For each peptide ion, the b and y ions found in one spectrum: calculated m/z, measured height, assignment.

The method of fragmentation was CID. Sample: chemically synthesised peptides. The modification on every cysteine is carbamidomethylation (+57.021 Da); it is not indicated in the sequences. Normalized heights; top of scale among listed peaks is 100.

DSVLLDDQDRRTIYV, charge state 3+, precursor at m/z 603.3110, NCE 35
203.066 2 b2
281.150 2 y2
302.135 6 b3
326.195 1 y5++
394.234 1 y3
404.245 1 y6++
415.219 7 b4
461.759 1 y7++
495.281 1 y4
528.303 5 b5
579.275 1 b10++
583.302 4 y9++
640.815 24 y10++
643.330 1 b6
651.382 1 y5
657.326 1 b11++
697.357 63 y11++
707.850 1 b12++
753.899 100 y12++
758.357 1 b7
764.392 12 b13++
803.433 33 y13++
807.484 1 y6
845.923 18 b14++
846.949 7 y14++
886.415 1 b8
922.510 1 y7
1001.442 1 b9
1050.569 1 y8

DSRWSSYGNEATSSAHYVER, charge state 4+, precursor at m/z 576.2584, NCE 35
175.119 7 y1
180.087 1 b3++
202.119 2 y3++
203.066 2 b2
235.122 2 y5+++
258.801 1 y6+++
273.127 2 b4++
304.162 4 y2
316.643 4 b5++
316.823 4 y8+++
350.505 4 y9+++
352.180 4 y5++
359.167 5 b3
360.159 5 b6++
374.184 3 y10+++
387.698 4 y6++
403.230 3 y3
417.198 4 y11+++
431.214 11 y7++
441.691 25 b7++
455.213 16 y12+++
470.201 13 b8++
474.220 10 y13+++
474.730 27 y8++
525.254 52 y9++
527.223 27 b9++
528.574 33 y14+++
545.247 61 b4
560.773 100 y10++
566.293 17 y4
579.580 3 b16+++
586.596 8 y16+++
591.744 52 b10++
625.294 35 y11++
627.263 20 b11++
632.279 15 b5
648.622 22 y17+++
666.957 7 b18+++
677.787 14 b12++
682.315 46 y12++
700.656 19 y18+++
703.352 19 y5
709.972 8 b19+++
710.826 95 y13++
719.311 26 b6
721.303 9 b13++
729.667 6 y19+++
774.389 3 y6
792.358 24 y14++
800.337 4 b15++
835.874 10 y15++
861.421 3 y7
879.390 3 y16++
882.374 15 b7
939.396 8 b8
948.453 1 y8
950.398 1 b17++
972.430 1 y17++
1049.501 1 y9
1050.480 1 y18++
1053.438 2 b9
1064.454 1 b19++
1120.538 1 y10

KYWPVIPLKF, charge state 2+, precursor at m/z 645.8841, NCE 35
292.166 7 b2
294.181 12 y2
309.205 1 y5++
394.229 1 b6++
407.265 3 y3
442.755 2 b7++
478.245 23 b3
499.297 3 b8++
500.305 4 y8++
504.318 55 y4
575.298 10 b4
581.837 5 y9++
617.402 16 y5
674.366 8 b5
716.471 2 y6
787.450 100 b6
813.523 58 y7
884.503 10 b7
997.587 54 b8
999.603 31 y8
1125.682 5 b9
1162.666 27 y9

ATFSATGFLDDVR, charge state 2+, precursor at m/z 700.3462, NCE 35
274.187 23 y2
320.160 1 b3
389.214 12 y3
407.193 7 b4
411.211 1 y7++
478.230 8 b5
497.254 1 y9++
504.241 33 y4
540.770 1 y10++
579.277 13 b6
614.304 51 y11++
617.325 40 y5
636.299 6 b7
664.828 3 y12++
764.394 36 y6
783.367 9 b8
821.415 100 y7
896.451 10 b9
922.463 99 y8
993.500 25 y9
1011.478 7 b10
1080.532 25 y10
1126.505 11 b11
1225.573 5 b12
1227.600 6 y11
1328.648 1 y12

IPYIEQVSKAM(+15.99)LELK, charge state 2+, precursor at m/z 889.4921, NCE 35
260.197 4 y2
374.207 19 b3
389.239 5 y3
468.265 2 y8++
487.292 8 b4
502.324 7 y4
565.316 1 b10++
616.334 14 b5
638.834 3 b11++
646.350 9 y11++
649.359 13 y5
695.376 4 b12++
702.892 20 y12++
720.396 27 y6
744.393 25 b6
759.897 19 b13++
784.424 62 y13++
816.439 20 b14++
832.950 100 y14++
843.461 61 b7
848.491 59 y7
930.493 11 b8
935.523 58 y8
1034.591 25 y9
1058.588 20 b9
1129.625 14 b10
1162.650 23 y10
1276.661 9 b11
1291.693 44 y11
1389.745 8 b12
1404.777 10 y12
1518.787 24 b13
1567.840 14 y13
1631.871 10 b14
1664.893 1 y14

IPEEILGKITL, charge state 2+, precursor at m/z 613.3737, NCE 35
211.144 3 b2
233.150 25 y2
266.179 1 y5++
340.187 3 b3
346.234 4 y3
379.263 1 y7++
469.229 11 b4
474.329 6 y4
497.303 6 b9++
531.350 40 y5
547.826 54 b10++
556.832 100 y10++
582.313 47 b5
644.434 32 y6
695.397 19 b6
752.419 6 b7
757.518 11 y7
880.514 17 b8
886.561 9 y8
993.598 37 b9
1015.603 11 y9
1094.646 7 b10
1112.656 4 y10

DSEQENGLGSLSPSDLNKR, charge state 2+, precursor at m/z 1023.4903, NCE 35
303.214 1 y2
332.109 1 b3
417.257 3 y3
460.167 1 b4
515.288 1 y9++
530.341 36 y4
587.315 1 y11++
589.210 4 b5
643.857 1 y12++
645.368 6 y5
672.367 2 y13++
703.253 2 b6
729.389 10 y14++
732.400 3 y6
760.274 5 b7
793.910 5 y15++
829.453 90 y7
857.940 20 y16++
873.358 8 b8
916.485 71 y8
922.461 7 y17++
930.380 4 b9
936.435 1 b18++
965.977 100 y18++
1017.412 1 b10
1029.569 8 y9
1116.601 20 y10
1130.496 5 b11
1173.622 62 y11
1217.528 6 b12
1286.706 10 y12
1314.581 1 b13
1343.728 21 y13
1401.613 2 b14
1457.771 14 y14
1516.640 4 b15
1586.813 4 y15
1629.724 1 b16
1714.872 1 y16
1743.767 2 b17
1871.862 2 b18

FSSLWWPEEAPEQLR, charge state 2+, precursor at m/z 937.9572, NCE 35
288.203 1 y2
322.140 1 b3
416.262 1 y3
435.224 1 b4
486.243 1 y8++
534.770 1 y9++
545.304 1 y4
621.303 8 b5
627.809 4 y10++
642.357 23 y5
713.394 10 y6
720.849 3 y11++
777.391 2 y12++
807.382 22 b6
820.907 2 y13++
842.437 5 y7
864.423 1 y14++
904.435 1 b7
971.479 2 y8
1033.478 2 b8
1068.532 100 y9
1162.520 4 b9
1233.557 8 b10
1254.611 37 y10
1330.610 1 b11
1440.691 8 y11
1459.653 1 b12
1553.775 1 y12
1587.711 1 b13
1640.807 1 y13
1700.796 1 b14

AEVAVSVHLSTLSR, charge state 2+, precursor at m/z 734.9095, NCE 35
262.151 7 y2
300.155 11 b3
371.193 18 b4
375.235 5 y3
397.214 2 b8++
407.233 8 y7++
470.261 10 b5
476.283 16 y4
497.272 2 b10++
500.283 11 y9++
549.817 16 y10++
557.293 9 b6
563.315 38 y5
585.336 30 y11++
604.338 6 b12++
634.870 41 y12++
656.361 7 b7
676.399 32 y6
699.391 6 y13++
793.420 18 b8
813.458 84 y7
906.504 30 b9
912.526 24 y8
993.536 14 b10
999.558 100 y9
1094.584 6 b11
1098.627 24 y10
1169.664 16 y11
1207.668 5 b12
1268.732 3 y12
1294.700 3 b13

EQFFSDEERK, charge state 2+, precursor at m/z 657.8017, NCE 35
258.108 18 b2
303.214 35 y2
338.667 1 y5++
382.183 5 y6++
405.177 14 b3
432.257 23 y3
455.717 15 y7++
529.251 55 y8++
552.245 3 b4
561.299 62 y4
584.749 33 b9++
593.280 28 y9++
676.326 27 y5
754.304 9 b6
763.358 100 y6
883.347 4 b7
910.427 81 y7
1012.389 10 b8
1057.495 83 y8
1168.491 17 b9
1185.553 1 y9

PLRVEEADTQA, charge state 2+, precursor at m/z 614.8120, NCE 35
211.144 3 b2
218.114 5 y2
298.182 3 b5++
319.161 6 y3
367.245 7 b3
398.222 4 b7++
434.188 4 y4
455.735 16 b8++
466.314 5 b4
505.225 11 y5
506.259 23 b9++
566.286 2 y10++
570.288 100 b10++
595.356 14 b5
634.268 3 y6
724.399 15 b6
763.310 1 y7
795.436 20 b7
862.379 3 y8
910.463 35 b8
1011.511 27 b9
1018.480 3 y9
1131.564 1 y10
1139.569 1 b10

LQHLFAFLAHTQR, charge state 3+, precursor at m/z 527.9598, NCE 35
152.092 1 y2++
175.119 1 y1
242.150 7 b2
271.146 3 y4++
303.178 1 y2
306.664 2 y5++
320.184 1 b5++
363.206 1 y6++
379.209 5 b3
404.225 6 y3
429.237 2 b7++
436.741 2 y7++
472.259 4 y8++
485.779 2 b8++
492.293 5 b4
521.298 3 b9++
541.284 8 y4
545.793 12 y9++
589.827 2 b10++
602.335 19 y10++
612.321 8 y5
639.361 1 b5
640.351 2 b11++
670.865 100 y11++
704.380 2 b12++
710.398 1 b6
725.405 3 y6
734.894 2 y12++
857.467 2 b7
872.474 2 y7
943.511 1 y8
970.551 1 b8
1041.588 2 b9
1090.579 3 y9
1203.663 1 y10

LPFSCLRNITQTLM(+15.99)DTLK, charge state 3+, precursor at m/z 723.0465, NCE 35
211.144 3 b2
260.197 2 y2
312.157 1 y5++
358.213 5 b3
361.245 9 y3
368.699 1 y6++
419.223 2 y7++
437.734 2 b7++
445.245 4 b4
476.271 4 y4
483.252 3 y8++
494.755 15 b8++
533.776 7 y9++
551.297 14 b9++
590.318 4 y10++
601.821 17 b10++
605.275 8 b5
623.307 17 y5
647.340 14 y11++
665.850 29 b11++
718.359 1 b6
736.391 12 y6
772.916 7 b13++
781.932 8 y13++
837.439 24 y7
846.434 5 b14++
861.948 25 y14++
874.460 5 b7
903.948 10 b15++
905.464 54 y15++
965.497 15 y8
978.998 100 y16++
988.503 10 b8
1011.013 5 b17++
1027.524 32 y17++
1066.545 18 y9
1101.587 5 b9
1179.629 1 y10
1202.635 6 b10
1293.672 2 y11
1330.694 2 b11
1431.741 1 b12
1544.825 1 b13